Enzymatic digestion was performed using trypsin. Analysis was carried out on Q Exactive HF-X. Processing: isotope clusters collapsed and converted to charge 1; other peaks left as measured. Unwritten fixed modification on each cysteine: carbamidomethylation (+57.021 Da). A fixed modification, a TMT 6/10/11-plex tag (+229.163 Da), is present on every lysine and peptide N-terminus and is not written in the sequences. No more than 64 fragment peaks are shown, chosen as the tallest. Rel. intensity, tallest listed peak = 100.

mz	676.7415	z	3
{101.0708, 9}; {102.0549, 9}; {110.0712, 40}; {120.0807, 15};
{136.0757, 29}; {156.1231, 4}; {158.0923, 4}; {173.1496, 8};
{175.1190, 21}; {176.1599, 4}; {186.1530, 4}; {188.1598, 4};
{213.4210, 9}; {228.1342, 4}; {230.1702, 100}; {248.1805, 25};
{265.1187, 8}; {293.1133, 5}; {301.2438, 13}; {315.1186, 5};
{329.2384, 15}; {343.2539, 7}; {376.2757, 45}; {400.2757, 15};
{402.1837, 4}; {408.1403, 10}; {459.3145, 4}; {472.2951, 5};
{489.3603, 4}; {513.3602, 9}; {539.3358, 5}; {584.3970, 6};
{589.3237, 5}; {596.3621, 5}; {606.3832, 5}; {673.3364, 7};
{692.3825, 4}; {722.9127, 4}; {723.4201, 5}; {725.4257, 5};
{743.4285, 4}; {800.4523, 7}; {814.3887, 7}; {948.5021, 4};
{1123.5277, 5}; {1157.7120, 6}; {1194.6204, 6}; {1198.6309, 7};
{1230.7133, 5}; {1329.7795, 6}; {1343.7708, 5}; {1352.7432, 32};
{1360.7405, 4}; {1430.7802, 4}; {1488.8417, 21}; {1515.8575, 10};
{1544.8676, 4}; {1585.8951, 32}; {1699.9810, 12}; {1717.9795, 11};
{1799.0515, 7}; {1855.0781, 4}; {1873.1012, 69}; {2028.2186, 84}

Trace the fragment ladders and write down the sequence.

The precursor appears at m/z 676.7415 with charge 3+; its neutral mass is 2027.203 Da.

y ions read from the C-terminal end; the starting point is water plus a proton (19.018):
y1 376.2757: +357.2579 = K(+229.16)
y2 539.3358: +163.0601 = Y
y3 596.3621: +57.0263 = G
y4 743.4285: +147.0664 = F
y5 800.4523: +57.0238 = G
y6 1157.7120: +357.2597 = K(+229.16)
y8 1343.7708: +186.0588 = tentatively A + D, or E + G, order unknown
y10 1515.8575: +172.0867 = tentatively A + T, order unknown
y12 1699.9810: +184.1235 = tentatively A + L/I, order unknown
Remaining mass between the last y ion and MH+: 328.23 = V with the terminal +229.16

Here is the b series, read from the N-terminus and starting from a proton (1.007):
b1 329.2384: +328.2311 = V with the terminal +229.16
b2 400.2757: +71.0373 = A
b3 513.3602: +113.0845 = L/I
b4 584.3970: +71.0368 = A

Between the cleavages of b 584.3970 and y 1343.7708, by the precursor mass: 101.05 = T

That gives VALAT<gap 186.0588>KGFGYK; these steps do not settle the rest. L stands for leucine or isoleucine, which have the same mass.

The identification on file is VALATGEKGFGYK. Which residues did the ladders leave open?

The gap of 186.0588 is GE, calculated 186.064.
The peptide's calculated mass is 2027.202 Da.

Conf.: high
Interpreted peaks: 230.17 [cleaved tag] | 2028.22 [precursor] | 376.28 [y1] | 136.08 [immonium Y] | 400.28 [b2] | 120.08 [immonium F] | 329.24 [b1] | 301.24 [a1] | 1699.98 [y12] | 1515.86 [y10] | 513.36 [b3] | 102.05 [immonium E] | 800.45 [y5] | 1157.71 [y6] | 584.40 [b4] | 539.34 [y2] | 596.36 [y3] | 1343.77 [y8] | 723.42 [y9(2+) M+1] | 722.91 [y9(2+)] | 743.43 [y4]